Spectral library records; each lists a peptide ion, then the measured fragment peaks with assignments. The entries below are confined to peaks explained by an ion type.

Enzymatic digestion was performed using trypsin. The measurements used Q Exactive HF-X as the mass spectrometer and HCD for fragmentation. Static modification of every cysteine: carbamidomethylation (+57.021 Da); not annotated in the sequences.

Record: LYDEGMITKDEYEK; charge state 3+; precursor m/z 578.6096
129.104 25 y1-H2O
130.088 30 y1-NH3
136.078 100 Y immonium
147.115 27 y1
249.163 63 a2
258.148 12 y2-H2O
302.103 24 int DEG
607.299 15 y10^2+
671.823 14 y11^2+
729.336 41 y12^2+
810.869 24 y13^2+
912.443 26 y7
1025.527 14 y8
Conf.: 99%

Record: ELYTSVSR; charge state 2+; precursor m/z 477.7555
136.078 100 Y immonium
175.121 10 y1
215.142 21 a2
243.136 4 b2
262.155 5 y2
361.225 4 y3
448.258 18 y4
549.307 22 y5
694.368 4 y6-H2O
712.371 21 y6
Conf.: 99%